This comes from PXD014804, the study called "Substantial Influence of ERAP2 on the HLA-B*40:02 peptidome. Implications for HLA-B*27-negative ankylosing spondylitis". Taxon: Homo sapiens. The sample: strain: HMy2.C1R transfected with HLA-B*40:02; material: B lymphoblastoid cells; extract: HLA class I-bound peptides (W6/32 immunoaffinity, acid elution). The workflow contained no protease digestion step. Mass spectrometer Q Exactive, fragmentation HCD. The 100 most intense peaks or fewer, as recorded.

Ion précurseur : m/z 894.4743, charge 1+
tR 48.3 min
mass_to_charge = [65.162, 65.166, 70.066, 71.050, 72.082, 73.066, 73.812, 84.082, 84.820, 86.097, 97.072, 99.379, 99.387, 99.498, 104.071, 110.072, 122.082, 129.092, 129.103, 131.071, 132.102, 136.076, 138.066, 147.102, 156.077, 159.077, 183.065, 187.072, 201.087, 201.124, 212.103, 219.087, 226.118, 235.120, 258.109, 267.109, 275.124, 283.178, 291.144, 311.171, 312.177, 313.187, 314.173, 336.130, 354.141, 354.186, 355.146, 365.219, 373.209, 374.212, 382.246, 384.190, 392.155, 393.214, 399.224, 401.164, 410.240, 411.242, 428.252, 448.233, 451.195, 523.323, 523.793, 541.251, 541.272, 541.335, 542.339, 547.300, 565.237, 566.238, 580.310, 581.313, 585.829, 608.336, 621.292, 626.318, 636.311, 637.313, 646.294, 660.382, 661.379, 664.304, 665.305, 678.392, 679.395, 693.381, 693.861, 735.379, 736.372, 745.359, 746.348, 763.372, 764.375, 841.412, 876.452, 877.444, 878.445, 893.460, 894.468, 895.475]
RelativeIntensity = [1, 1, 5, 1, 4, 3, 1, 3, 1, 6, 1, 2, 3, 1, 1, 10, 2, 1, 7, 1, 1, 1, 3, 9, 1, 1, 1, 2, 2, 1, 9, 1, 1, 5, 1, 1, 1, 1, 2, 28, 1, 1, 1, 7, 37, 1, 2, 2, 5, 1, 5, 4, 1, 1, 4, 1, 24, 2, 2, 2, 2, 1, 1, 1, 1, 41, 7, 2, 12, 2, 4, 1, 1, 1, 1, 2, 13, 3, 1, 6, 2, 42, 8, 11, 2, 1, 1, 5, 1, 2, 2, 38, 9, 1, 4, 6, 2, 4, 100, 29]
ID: SEHPNVVL
How sure: 0.90
Modifications: none; Error: +7.1 ppm; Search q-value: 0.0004; Source protein: Zinc fingers and homeoboxes protein 1 (ZHX1, Q9UKY1); Order taken from the database: S1-E2
Explained peaks: 132.102 y_1, 541.335 y_5, 678.392 y_6, 354.141 b_3, 451.195 b_4, 565.237 b_5, 664.304 b_6, 763.372 b_7, 646.294 b_6-H2O, 745.359 b_7-H2O, 746.348 b_7-NH3, 636.311 a_6, 735.379 a_7, 876.452 precursor-H2O, 877.444 precursor-NH3, 894.468 precursor, 212.103 int(PN), 235.120 int(HP), 267.109 int(EH), 311.171 int(PNV), 313.187 int(NVV), 410.240 int(PNVV), 448.233 int(HPNV), 70.066 imm. P, 72.082 imm. V, 86.097 imm. L/I, 110.072 imm. H, 312.177 int(PNV) isotope, 355.146 b_3 isotope, 411.242 int(PNVV) isotope, 542.339 y_5 isotope, 566.238 b_5 isotope, 637.313 a_6 isotope, 665.305 b_6 isotope, 679.395 y_6 isotope, 764.375 b_7 isotope, 878.445 precursor-NH3 isotope, 895.475 precursor isotope